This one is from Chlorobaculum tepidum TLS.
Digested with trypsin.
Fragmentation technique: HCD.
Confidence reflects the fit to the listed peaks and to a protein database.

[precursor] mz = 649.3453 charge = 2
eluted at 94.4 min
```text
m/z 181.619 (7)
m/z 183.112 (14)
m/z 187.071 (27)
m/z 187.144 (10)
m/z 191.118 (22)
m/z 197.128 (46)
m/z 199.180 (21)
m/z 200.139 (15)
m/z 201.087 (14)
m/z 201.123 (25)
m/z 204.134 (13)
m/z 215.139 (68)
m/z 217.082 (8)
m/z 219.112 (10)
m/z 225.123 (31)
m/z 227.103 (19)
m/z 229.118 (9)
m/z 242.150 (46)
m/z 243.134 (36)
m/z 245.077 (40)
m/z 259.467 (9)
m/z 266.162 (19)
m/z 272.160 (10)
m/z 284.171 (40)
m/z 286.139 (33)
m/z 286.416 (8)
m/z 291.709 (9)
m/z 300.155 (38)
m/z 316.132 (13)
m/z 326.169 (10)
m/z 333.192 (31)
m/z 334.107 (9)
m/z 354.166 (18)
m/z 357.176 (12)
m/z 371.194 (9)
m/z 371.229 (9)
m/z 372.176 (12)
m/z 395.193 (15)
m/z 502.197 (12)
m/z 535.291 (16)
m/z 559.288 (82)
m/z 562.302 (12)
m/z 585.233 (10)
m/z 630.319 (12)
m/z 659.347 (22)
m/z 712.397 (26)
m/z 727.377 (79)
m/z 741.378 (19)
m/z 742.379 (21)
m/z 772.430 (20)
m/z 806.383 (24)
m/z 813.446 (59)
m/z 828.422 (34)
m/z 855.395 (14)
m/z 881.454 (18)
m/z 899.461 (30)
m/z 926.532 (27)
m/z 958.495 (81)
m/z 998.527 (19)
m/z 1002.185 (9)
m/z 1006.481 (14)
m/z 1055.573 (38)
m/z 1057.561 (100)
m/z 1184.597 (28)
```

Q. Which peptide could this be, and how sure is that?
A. IGEVATPAPEWK (almost certain)

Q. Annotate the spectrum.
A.
  333.192 y2 +WK
  559.288 y4 +PE
  630.319 y5 +A
  727.377 y6 +P
  828.422 y7 +T
  899.461 y8 +A
  998.527 y9 +V
  1184.597 y11 +GE
  300.155 b3 +IGE
  881.454 y8-H2O
  272.160 a3
  286.139 internal GEV
  357.176 internal GEVA
  395.193 internal PAPE

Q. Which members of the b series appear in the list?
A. b3.

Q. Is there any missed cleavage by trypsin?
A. None were missed.

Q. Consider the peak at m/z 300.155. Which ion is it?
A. The annotation at m/z 300.155 is b3, which stands for the first 3 residues (IGE), charge 1+.